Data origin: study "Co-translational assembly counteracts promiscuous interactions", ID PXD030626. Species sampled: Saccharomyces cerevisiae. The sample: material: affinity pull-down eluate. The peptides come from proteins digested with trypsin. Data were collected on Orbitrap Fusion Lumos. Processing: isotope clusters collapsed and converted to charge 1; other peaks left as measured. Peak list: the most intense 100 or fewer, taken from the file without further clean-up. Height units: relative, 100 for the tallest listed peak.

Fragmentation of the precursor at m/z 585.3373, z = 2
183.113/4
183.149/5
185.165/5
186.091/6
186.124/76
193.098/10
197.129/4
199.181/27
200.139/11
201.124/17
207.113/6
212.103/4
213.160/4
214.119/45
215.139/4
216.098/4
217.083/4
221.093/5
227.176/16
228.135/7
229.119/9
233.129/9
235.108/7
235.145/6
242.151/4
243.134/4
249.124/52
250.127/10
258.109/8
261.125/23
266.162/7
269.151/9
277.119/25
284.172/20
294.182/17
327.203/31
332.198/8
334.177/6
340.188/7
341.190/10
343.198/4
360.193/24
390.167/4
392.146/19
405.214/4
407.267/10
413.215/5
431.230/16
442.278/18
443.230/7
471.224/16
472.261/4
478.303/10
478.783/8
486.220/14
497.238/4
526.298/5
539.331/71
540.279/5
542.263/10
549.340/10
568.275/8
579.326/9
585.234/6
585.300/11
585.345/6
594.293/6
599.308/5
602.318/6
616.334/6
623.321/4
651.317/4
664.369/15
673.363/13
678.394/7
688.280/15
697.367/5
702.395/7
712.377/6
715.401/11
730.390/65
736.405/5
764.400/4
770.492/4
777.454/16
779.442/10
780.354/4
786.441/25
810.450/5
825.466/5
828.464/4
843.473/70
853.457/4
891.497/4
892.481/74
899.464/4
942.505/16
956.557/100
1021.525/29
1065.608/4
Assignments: 186.124 -> a2, 214.119 -> b2, 266.162 -> y2-H2O, 284.172 -> y2, 327.203 -> b3, 413.215 -> y3, 478.783 -> y8²⁺, 526.298 -> y4, 673.363 -> y5, 712.377 -> y6-H2O, 730.390 -> y6, 825.466 -> y7-H2O, 843.473 -> y7, 956.557 -> y8
Ranked matches:
1) NVLLGFLEHK [99%]
Modified residues: none; Chemical formula: C55H88N14O14; Calculated mass: 1168.6604 Da; Precursor error: -0.3 ppm; Backbone bonds with an ion: 7 of 9; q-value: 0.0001; Source protein: Golgin IMH1 (IMH1, Q06704); Position in protein: 873-882; Species: Saccharomyces cerevisiae; Precursor neutral mass: 1168.660 Da; Order not shown by the fragments: N1-V2, H9-K10